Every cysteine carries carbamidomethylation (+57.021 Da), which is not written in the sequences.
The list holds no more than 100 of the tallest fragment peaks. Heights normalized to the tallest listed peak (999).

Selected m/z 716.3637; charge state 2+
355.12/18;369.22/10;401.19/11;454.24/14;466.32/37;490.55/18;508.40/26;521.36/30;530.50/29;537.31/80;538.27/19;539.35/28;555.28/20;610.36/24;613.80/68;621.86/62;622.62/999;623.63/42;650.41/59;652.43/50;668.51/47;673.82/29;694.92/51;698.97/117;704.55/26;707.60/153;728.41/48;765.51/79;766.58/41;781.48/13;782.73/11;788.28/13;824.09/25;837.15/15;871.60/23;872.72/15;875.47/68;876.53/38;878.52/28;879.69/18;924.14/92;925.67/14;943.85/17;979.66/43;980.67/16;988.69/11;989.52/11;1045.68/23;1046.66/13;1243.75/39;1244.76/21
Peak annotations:
508.40  y4
728.41  y6
875.47  y7
1045.68  y9
1243.75  y11
622.62  y11++
704.55  b7
924.14  b9
539.35  b6-H2O
707.60  precursor-H2O++
876.53  y7 isotope
1046.66  y9 isotope
1244.76  y11 isotope
Proposed sequence: STPTGLFGYWGNK(+4.03) - 99%
Chemical formula: C67H90[2H]4N16O19 | Mass error: -0.3 ppm | Matched intensity: 56% | Protein: Inositol polyphosphate 5-phosphatase K (INPP5K, Q9BT40) | Position in protein: 117-129 | Organism: Homo sapiens | Residues whose order the peaks leave open: S1-T2, P3-T4, G5-L6, G8-Y9, W10-K13

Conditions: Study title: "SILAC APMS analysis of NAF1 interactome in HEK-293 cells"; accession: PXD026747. Taxonomy: Homo sapiens. Sample conditions: strain: Flp-In T-REx 293; material: cells; time: 3 h induction. The enzyme used for digestion was trypsin. Measured on LTQ Orbitrap Elite. Expect fragment mass errors of up to 0.5 m/z.